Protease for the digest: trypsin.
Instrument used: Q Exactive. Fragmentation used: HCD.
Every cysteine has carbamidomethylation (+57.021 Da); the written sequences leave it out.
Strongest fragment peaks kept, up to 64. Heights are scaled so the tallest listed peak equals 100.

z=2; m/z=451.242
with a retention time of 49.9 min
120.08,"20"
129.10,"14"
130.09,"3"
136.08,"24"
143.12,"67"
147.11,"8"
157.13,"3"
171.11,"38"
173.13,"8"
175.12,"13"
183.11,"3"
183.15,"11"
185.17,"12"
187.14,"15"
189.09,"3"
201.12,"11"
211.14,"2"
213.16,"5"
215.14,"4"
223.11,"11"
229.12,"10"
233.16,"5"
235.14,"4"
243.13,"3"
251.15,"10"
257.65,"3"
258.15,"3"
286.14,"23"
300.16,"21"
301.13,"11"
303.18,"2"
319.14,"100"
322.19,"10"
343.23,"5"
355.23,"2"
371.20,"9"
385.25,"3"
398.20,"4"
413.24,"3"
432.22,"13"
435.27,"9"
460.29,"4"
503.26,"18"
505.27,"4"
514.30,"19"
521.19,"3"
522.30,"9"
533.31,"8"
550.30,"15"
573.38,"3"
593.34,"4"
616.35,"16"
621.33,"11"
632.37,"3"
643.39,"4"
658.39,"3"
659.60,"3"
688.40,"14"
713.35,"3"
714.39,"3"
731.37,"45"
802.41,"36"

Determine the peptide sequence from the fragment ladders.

The precursor at m/z 451.242, charge 2+, has a neutral mass of 900.469 Da.

y-ion series, C-terminus onward, starting at 19.018 (water plus a proton):
y2 319.14: +300.12 = perhaps H + Y, or N + W (order unknown)
y3 432.22: +113.08 = L/I
y4 503.26: +71.04 = A
y5 616.35: +113.09 = L/I
y6 731.37: +115.02 = D
y7 802.41: +71.04 = A
Step from the final y ion to the whole peptide (MH+): 99.07 = V

From a start of one proton (1.007), the b ions read from the N-terminal end:
b2 171.11: +170.10 = perhaps A + V, or G + L/I (order unknown)
b3 286.14: +115.03 = D

Combined: VADLAL[300.12]. These steps give only the mass of each gap. Leu and Ile weigh the same, so both are written L.

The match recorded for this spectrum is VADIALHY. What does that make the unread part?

Gap 300.12 -> HY (300.122)
Total: 900.471 Da calculated, 900.469 Da from the precursor.

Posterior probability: 99%
Fragment assignments:
immonium Y 136.08
a2 143.12
b2 171.11
int. DI-CO 201.12
int. DI 229.12
int. LH 251.15
a3 258.15
b3 286.14
int. ADI 300.16
y2-H2O 301.13
y2 319.14
int. ALH 322.19
int. DIAL 413.24
y3 432.22
int. IALH 435.27
y4 503.26
y5 616.35
y6 731.37
y7 802.41